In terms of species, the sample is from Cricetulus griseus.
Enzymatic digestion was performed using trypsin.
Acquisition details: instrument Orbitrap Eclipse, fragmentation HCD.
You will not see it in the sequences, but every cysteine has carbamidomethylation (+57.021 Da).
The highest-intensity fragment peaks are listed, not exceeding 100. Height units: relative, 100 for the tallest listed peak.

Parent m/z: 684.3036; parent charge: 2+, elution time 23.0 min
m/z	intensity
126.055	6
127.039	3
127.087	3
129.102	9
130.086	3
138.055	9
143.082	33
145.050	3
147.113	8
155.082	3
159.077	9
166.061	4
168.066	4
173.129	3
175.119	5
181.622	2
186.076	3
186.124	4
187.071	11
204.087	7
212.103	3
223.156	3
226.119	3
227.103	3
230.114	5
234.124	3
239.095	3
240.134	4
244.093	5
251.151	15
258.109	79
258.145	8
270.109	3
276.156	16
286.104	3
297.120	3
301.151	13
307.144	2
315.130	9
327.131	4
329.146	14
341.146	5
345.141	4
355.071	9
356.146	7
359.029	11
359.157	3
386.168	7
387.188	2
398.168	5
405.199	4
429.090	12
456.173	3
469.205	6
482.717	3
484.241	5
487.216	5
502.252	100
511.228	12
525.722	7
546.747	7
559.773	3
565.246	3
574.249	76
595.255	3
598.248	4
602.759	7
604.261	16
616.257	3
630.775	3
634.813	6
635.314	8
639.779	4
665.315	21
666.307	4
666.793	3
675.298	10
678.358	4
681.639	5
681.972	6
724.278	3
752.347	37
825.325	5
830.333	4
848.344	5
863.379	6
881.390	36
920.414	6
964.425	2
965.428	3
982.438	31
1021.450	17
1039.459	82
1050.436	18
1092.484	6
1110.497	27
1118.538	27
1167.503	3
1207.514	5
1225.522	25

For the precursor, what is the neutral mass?
Neutral mass = 2 × (m/z − 1.00728) = 1366.593 Da.

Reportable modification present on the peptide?
No modification to report.

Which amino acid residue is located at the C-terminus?
K, that is, lysine.

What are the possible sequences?
AADAGTESYPEEK
Assignment confidence: 99%

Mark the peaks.
* 502.252 = y4
* 1039.459 = y9
* 258.109 = b3
* 752.347 = y6
* 881.390 = y7
* 143.082 = b2
* 982.438 = y8
* 1110.497 = y10
* 1225.522 = y11
* 665.315 = y5
* 1021.450 = y9-H2O
* 276.156 = y2
* 604.261 = y11-H2O^2
* 329.146 = b4
* 301.151 = a4
* 511.228 = y9-H2O^2
* 187.071 = AD internal
* 675.298 = parent-H2O^2
* 159.077 = GT internal
* 129.102 = y1-H2O
* 315.130 = ADAG internal
* 258.145 = y2-H2O
* 147.113 = y1
* 356.146 = PEE internal
* 386.168 = b5
* 546.747 = y10-H2O^2
* 1092.484 = y10-H2O
* 863.379 = y7-H2O
* 469.205 = b6-H2O
* 244.093 = DAG internal
* 230.114 = a3
* 484.241 = y4-H2O
* 487.216 = b6
* 848.344 = b9-H2O
* 1207.514 = y11-H2O
* 405.199 = y3
* 345.141 = DAGT internal
* 598.248 = b7-H2O
* 639.779 = y12-H2O^2
* 616.257 = b7
* 130.086 = y1-NH3
* 227.103 = PE internal
* 482.717 = y8-H2O^2
* 965.428 = y8-H2O iso1
* 359.157 = AGTE internal
* 387.188 = y3-H2O
* 964.425 = y8-H2O

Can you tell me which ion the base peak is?
mz=502.252; ion=y4; description=the last 4 residues (PEEK), charge 1+

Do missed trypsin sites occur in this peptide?
Missed cleavages: none.